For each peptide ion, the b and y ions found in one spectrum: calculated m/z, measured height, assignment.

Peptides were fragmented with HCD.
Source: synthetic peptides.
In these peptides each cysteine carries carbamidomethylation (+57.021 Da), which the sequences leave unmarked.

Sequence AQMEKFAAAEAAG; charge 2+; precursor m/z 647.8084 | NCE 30
147.076,437[y2] 200.103,1000[b2] 218.114,217[y3] 331.143,131[b3] 347.156,60[y4]
403.697,27[b7 2+] 418.193,32[y5] 439.215,180[b8 2+] 460.186,144[b4] 474.734,453[b9 2+]
539.255,952[b10 2+] 574.774,150[b11 2+] 588.281,73[b5] 735.349,98[b6] 806.387,206[b7]
835.431,33[y9] 877.424,430[b8] 948.461,497[b9] 964.473,31[y10] 1077.503,403[b10]
1095.514,102[y11] 1148.541,137[b11]

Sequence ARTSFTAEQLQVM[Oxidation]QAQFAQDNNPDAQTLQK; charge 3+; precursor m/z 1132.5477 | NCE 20
147.113,110[y1] 228.146,31[b2] 275.171,248[y2] 388.255,183[y3] 489.303,372[y4]
563.294,71[b5] 617.362,211[y5] 664.341,59[b6] 666.849,42[b12 2+] 686.329,79[y12 2+]
688.399,189[y6] 721.847,88[y13 2+] 735.378,97[b7] 740.367,71[b13 2+] 795.381,144[y14 2+]
803.426,33[y7] 804.396,165[b14 2+] 839.914,316[b15 2+] 859.411,115[y15 2+] 864.421,159[b8]
894.929,174[y16 2+] 900.479,1000[y8] 903.944,398[b16 2+] 958.958,102[y17 2+] 977.478,486[b17 2+]
992.480,174[b9] 1012.997,397[b18 2+] 1014.521,253[y9] 1032.476,271[y18 2+] 1077.026,225[b19 2+]
1082.010,107[y19 2+] 1105.564,428[b10] 1128.564,217[y10] 1134.539,210[b20 2+] 1146.040,152[y20 2+]
1191.561,159[b21 2+] 1202.582,76[y21 2+] 1233.622,262[b11] 1243.591,428[y11] 1248.582,651[b22 2+]
1266.611,59[y22 2+] 1332.691,299[b12] 1354.622,198[b24 2+] 1371.650,272[y12] 1390.141,104[b25 2+]
1442.687,336[y13] 1454.170,122[b26 2+] 1479.726,131[b13] 1504.694,82[b27 2+] 1561.236,80[b28 2+]
1589.755,266[y14] 1607.785,88[b14] 1625.265,102[b29 2+] 1678.822,103[b15] 1717.814,111[y15]
1788.851,62[y16] 1806.880,65[b16] 1953.949,31[b17]

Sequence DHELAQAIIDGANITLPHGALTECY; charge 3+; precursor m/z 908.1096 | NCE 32
182.081,249[y1] 253.093,232[b2] 342.112,638[y2] 347.661,47[b6 2+] 382.136,396[b3]
383.180,135[b7 2+] 439.722,188[b8 2+] 471.154,58[y3] 495.220,251[b4] 496.264,41[b9 2+]
553.777,28[b10 2+] 566.257,333[b5] 572.202,48[y4] 582.288,162[b11 2+] 674.828,35[b13 2+]
694.315,389[b6] 731.370,118[b14 2+] 765.353,1000[b7] 781.894,66[b15 2+] 813.345,36[y7]
878.437,763[b8] 950.404,92[y8] 991.521,293[b9] 1047.456,526[y9] 1106.548,135[b10]
1160.541,152[y10] 1163.569,83[b11] 1234.606,118[b12] 1235.618,40[y23 2+] 1261.588,293[y11]
1348.649,84[b13]

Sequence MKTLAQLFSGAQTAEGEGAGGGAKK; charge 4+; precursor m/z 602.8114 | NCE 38
147.113,974[y1] 275.208,212[y2] 337.189,177[b6 2+] 361.190,147[b3] 516.259,165[y12 2+]
517.309,612[y6] 566.783,192[y13 2+] 630.813,131[y14 2+] 645.368,724[y8] 666.331,178[y15 2+]
673.370,496[b6] 738.358,548[y17 2+] 774.410,266[y9] 786.454,335[b7] 831.432,1000[y10]
960.474,750[y11] 1031.512,674[y12] 1132.559,576[y13]

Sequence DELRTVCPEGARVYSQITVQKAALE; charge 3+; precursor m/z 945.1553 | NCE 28
148.060,26[y1] 261.145,71[y2] 437.708,35[b7 2+] 531.314,183[y5] 659.372,108[y6]
692.836,42[b12 2+] 742.370,67[b13 2+] 823.901,72[b14 2+] 874.409,42[b7] 931.447,324[b16 2+]
987.989,452[b17 2+] 1038.513,406[b18 2+] 1088.047,811[b19 2+] 1100.504,65[b9] 1152.076,1000[b20 2+]
1160.602,348[y21 2+] 1216.124,157[b21 2+] 1228.563,48[b11]

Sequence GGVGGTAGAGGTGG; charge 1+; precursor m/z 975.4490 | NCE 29
234.108,71[y3] 271.140,70[b4] 291.130,48[y4] 328.162,73[b5] 348.151,194[y5]
419.188,191[y6] 429.209,103[b6] 476.210,1000[y7] 500.246,261[b7] 547.247,852[y8]
557.268,226[b8] 628.305,529[b9] 648.295,201[y9] 685.326,248[b10] 705.316,183[y10]
742.348,218[b11] 762.338,394[y11] 843.396,456[b12] 861.406,75[y12] 900.417,167[b13]

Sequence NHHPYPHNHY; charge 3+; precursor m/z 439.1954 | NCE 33
182.081,556[y1] 243.614,35[b4 2+] 252.109,1000[b2] 285.625,93[y4 2+] 319.140,297[y2]
325.146,38[b5 2+] 334.151,335[y5 2+] 373.672,41[b6 2+] 389.168,757[b3] 433.183,389[y3]
442.202,66[b7 2+] 464.209,94[y7 2+] 486.221,260[b4] 532.738,76[y8 2+] 570.242,287[y4]
649.284,180[b5] 667.295,866[y5] 746.337,81[b6] 830.358,66[y6] 927.411,60[y7]

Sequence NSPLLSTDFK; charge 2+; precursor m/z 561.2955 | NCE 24
147.113,13[y1] 202.082,219[b2] 294.181,94[y2] 299.135,16[b3] 409.208,8[y3]
412.219,23[b4] 460.758,1000[y8 2+] 504.274,78[y9 2+] 510.256,23[y4] 525.303,22[b5]
597.288,131[y5] 612.335,3[b6] 710.372,130[y6] 823.456,55[y7] 828.410,4[b8]
920.509,450[y8] 975.478,1[b9] 1007.541,7[y9]

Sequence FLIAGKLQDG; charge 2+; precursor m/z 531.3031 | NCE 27
191.066,48[y2] 261.160,796[b2] 319.125,21[y3] 374.244,139[b3] 401.227,131[y8 2+]
432.209,24[y4] 445.281,38[b4] 457.769,12[y9 2+] 493.787,4[b9 2+] 560.304,37[y5]
617.325,425[y6] 688.362,814[y7] 743.481,15[b7] 801.446,1000[y8] 871.540,36[b8]
914.531,62[y9]

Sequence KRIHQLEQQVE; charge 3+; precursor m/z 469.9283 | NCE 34
148.060,903[y1] 247.129,175[y2] 268.177,59[b4 2+] 285.203,36[b2] 332.206,91[b5 2+]
388.748,241[b6 2+] 398.287,18[b3] 453.269,568[b7 2+] 517.299,1000[b8 2+] 535.346,136[b4]
581.328,649[b9 2+] 630.862,53[b10 2+] 663.405,96[b5] 776.489,67[b6] 905.532,101[b7]
1033.590,56[b8] 1161.649,7[b9]